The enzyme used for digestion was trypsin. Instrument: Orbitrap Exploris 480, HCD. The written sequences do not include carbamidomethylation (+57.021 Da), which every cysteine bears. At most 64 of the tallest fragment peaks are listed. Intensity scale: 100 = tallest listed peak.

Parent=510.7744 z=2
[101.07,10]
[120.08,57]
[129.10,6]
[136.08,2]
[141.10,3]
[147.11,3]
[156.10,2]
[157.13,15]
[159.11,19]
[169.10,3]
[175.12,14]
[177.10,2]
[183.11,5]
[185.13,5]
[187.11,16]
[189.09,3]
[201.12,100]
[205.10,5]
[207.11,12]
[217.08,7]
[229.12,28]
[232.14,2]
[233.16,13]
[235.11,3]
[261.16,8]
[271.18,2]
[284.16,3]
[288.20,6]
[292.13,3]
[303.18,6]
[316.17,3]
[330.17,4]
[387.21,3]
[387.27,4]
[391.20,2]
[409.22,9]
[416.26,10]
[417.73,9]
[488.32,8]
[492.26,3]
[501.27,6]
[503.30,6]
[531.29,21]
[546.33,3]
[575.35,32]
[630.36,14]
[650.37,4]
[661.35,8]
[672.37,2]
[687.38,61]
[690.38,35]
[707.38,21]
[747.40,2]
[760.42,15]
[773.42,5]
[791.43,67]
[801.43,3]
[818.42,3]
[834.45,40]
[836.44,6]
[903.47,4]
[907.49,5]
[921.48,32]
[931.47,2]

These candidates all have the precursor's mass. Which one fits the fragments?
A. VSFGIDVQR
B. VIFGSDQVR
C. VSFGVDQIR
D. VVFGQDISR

Option C.

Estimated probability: 90%
Peak identities:
101.07,Q immonium
120.08,F immonium
159.11,a2
169.10,b2-H2O
175.12,y1
187.11,b2
271.18,y2-NH3
288.20,y2
292.13,internal-SFG
316.17,b3-H2O
391.20,b4
416.26,y3
417.73,y7++
531.29,y4
630.36,y5
687.38,y6
834.45,y7
903.47,y8-H2O
921.48,y8